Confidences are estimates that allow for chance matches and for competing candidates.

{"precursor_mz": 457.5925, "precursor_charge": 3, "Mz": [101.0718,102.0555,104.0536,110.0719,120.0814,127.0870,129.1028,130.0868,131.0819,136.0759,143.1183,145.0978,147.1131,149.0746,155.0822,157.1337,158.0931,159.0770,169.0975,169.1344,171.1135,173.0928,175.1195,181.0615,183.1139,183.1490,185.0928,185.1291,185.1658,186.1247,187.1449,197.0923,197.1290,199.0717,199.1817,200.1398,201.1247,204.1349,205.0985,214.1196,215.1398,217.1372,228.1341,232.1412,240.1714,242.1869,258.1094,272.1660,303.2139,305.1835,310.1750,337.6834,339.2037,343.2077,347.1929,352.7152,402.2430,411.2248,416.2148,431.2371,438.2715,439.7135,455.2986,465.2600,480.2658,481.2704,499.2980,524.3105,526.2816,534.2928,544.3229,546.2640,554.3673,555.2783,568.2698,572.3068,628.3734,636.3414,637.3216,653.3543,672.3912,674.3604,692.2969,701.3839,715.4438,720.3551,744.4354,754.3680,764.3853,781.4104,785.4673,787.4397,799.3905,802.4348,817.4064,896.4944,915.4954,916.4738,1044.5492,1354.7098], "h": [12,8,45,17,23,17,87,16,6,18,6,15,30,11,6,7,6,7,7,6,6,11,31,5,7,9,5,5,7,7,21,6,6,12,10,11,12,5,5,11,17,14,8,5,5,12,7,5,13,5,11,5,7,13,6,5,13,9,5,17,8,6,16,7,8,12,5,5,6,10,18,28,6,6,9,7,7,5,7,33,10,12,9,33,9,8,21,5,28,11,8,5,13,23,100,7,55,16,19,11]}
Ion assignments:
y8 817.41
y1-H2O 129.10
y1 147.11
b4 455.30
y9 916.47
y1-NH3 130.09
y8-H2O 799.39
immonium Q 101.07
b2 214.12
b3-NH3 310.18
y5 534.29
b4-NH3 438.27
immonium E 102.06
y7 720.36
a2 186.12
b2-NH3 197.09
b5 554.37
y2 204.13
y4-NH3 416.21
y3 305.18
Top hit: VNLKVPGETQTGK - 0.99
Theoretical neutral mass: 1369.7565 Da; Error: -0.6 ppm; Explained intensity: 28%; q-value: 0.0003; Source protein: Chaperone protein DnaJ (dnaJ, A0A7H8U950); Protein positions: 294-306; Order taken from the database: V1-N2, L3-K4, G7-E8, T9-Q10

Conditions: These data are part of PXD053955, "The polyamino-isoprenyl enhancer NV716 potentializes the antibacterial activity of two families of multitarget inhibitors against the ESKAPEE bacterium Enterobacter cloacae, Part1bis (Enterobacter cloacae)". The specimen is from Enterobacter cloacae. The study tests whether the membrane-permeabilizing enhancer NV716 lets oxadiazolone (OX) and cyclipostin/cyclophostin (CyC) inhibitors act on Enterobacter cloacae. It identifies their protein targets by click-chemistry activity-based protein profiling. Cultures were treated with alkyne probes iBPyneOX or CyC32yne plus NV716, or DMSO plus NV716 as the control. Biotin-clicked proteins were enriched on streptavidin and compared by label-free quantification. Sample details: strain: ATCC 23355; material: cell lysate; extract: streptavidin enrichment of click-labelled proteins. The protein sample was treated with trypsin for digestion. The mass spectrometer used for acquisition was Q Exactive Plus. Fragment m/z values are singly charged equivalents where a charge could be assigned, and as recorded otherwise.